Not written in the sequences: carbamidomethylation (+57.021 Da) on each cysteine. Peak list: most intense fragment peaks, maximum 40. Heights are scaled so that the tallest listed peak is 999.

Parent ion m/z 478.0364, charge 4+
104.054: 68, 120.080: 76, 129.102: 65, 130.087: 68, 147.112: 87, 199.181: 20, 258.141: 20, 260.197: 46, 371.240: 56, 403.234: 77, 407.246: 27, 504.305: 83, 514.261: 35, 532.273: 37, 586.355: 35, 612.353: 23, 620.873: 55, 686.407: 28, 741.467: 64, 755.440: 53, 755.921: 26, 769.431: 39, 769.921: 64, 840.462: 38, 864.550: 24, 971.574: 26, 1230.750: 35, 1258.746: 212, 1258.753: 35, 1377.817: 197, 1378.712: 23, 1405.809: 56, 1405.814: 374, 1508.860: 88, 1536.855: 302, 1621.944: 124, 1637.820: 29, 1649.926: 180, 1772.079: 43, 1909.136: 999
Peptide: HLRPVIRPTTSFMIIK (0.99)
Chemical formula: C88H149N25O20S; Precursor error: +1.8 ppm; Intensity explained: 56%; Bonds covered: 9 of 15; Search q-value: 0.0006; Protein match: Uncharacterized protein (A0A8D0I983); Residues: 288-303; Species: Sus scrofa; Residues the ladder does not order: L2-R3, V5-T10
Fragment matches:
* 147.112 = y1
* 260.197 = y2
* 1405.814 = y12
* 1772.079 = y15
* 407.246 = b3
* 504.305 = b4
* 586.355 = b10²⁺
* 1258.746 = b11
* 1405.809 = b12
* 1536.855 = b13
* 1649.926 = b14
* 129.102 = y1-H2O
* 130.087 = y1-NH3
* 620.873 = b11-H2O²⁺
* 1230.750 = a11
* 1377.817 = a12
* 1508.860 = a13
* 1621.944 = a14
* 104.054 = immonium M
* 120.080 = immonium F

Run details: Sample organism: Sus scrofa domesticus. The study compares the proteome of fresh and frozen-thawed boar spermatozoa taken from the cauda epididymis and from the ejaculate of the same boars, which differ in how well they survive freezing. Four sperm sources (fresh and frozen-thawed, epididymal and ejaculated) were quantified by SWATH with three technical replicates each. Digested with trypsin. Instrument of acquisition: TripleTOF 5600.